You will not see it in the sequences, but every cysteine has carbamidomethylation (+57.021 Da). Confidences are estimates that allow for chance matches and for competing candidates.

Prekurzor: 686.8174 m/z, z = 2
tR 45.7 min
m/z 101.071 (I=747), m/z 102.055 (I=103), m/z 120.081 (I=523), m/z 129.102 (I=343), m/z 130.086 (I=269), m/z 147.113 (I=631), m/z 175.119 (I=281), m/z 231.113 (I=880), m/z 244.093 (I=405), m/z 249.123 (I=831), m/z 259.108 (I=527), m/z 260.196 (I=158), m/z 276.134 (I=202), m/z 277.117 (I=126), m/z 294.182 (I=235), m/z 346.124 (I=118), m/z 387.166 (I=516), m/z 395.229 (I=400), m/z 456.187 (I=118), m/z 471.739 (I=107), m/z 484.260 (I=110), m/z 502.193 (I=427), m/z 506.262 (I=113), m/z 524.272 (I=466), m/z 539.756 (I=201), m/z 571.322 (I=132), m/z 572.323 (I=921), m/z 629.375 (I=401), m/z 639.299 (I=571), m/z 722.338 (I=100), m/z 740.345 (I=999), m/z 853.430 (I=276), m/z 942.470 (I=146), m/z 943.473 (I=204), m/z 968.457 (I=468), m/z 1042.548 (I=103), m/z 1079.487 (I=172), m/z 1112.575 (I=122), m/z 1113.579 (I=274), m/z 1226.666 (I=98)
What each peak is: 740.345: y6, 249.123: a2, 101.071: imm Q, 147.113: y1, 639.299: y5, 259.108: b2-H2O, 120.081: imm F, 387.166: b3-H2O, 968.457: y8, 524.272: y4, 502.193: b4-H2O, 244.093: internal QD, 395.229: y3, 129.102: y1-H2O, 853.430: y7, 130.086: y1-NH3, 294.182: y2, 276.134: internal FQ, 539.756: y9-H2O++, 1079.487: y9-NH3, 277.117: b2, 346.124: internal TN[Deamidated]E, 506.262: y4-H2O, 102.055: a1, 722.338: y6-H2O
Likeliest peptide: EFQDITN[Deamidated]ETFK
Posterior probability: 99%
Alternative assignments: none in contention
Modifications: deamidation on N7
Precursor mass error: +0.6 ppm
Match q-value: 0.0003
Species: Myxococcus xanthus

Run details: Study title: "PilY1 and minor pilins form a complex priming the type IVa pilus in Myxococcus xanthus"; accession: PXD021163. Sample from Myxococcus xanthus DK 1622. Sample details: strain: DK1622 derivative. Digest: trypsin. The data come from Q Exactive.